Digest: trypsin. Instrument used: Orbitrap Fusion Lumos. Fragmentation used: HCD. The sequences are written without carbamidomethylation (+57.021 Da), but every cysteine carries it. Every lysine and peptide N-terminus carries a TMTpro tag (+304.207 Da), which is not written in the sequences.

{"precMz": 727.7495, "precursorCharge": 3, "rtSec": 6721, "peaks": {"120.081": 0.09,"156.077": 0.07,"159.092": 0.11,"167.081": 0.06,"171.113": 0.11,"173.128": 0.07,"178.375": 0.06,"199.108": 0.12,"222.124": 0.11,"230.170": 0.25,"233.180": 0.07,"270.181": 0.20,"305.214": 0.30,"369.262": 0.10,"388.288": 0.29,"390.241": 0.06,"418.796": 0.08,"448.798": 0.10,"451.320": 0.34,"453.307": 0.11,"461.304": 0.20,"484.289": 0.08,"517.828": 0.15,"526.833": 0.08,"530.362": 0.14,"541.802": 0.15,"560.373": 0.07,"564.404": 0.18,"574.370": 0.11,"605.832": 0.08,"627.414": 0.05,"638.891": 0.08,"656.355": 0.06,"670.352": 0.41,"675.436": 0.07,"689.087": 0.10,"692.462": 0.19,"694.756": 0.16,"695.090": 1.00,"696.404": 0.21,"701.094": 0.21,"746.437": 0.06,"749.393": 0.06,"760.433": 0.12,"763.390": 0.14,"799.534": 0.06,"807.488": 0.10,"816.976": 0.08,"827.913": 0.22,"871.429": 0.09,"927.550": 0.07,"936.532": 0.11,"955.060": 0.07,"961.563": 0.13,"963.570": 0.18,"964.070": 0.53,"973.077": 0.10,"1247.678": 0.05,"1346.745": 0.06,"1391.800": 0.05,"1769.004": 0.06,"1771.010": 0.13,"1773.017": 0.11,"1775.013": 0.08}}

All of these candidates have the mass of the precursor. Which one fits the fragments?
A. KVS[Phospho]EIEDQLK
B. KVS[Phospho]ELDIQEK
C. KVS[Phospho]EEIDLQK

A.

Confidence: 99%
Matched peaks:
- 305.21: tag ion
- 369.26: b(1)^2
- 418.80: b(2)^2
- 451.32: y(1)
- 453.31: b(3)-H3PO4^2
- 517.83: b(4)-H3PO4^2
- 564.40: y(2)
- 574.37: b(5)-H3PO4^2
- 638.89: b(6)-H3PO4^2
- 675.44: y(3)-NH3
- 692.46: y(3)
- 695.09: p-H3PO4^3
- 696.40: b(7)-H3PO4^2
- 760.43: b(8)-H3PO4^2
- 807.49: y(4)
- 816.98: b(9)-H3PO4^2
- 936.53: y(5)
- 1247.68: y(8)-H3PO4
- 1346.75: y(9)-H3PO4
- 1391.80: b(7)-H3PO4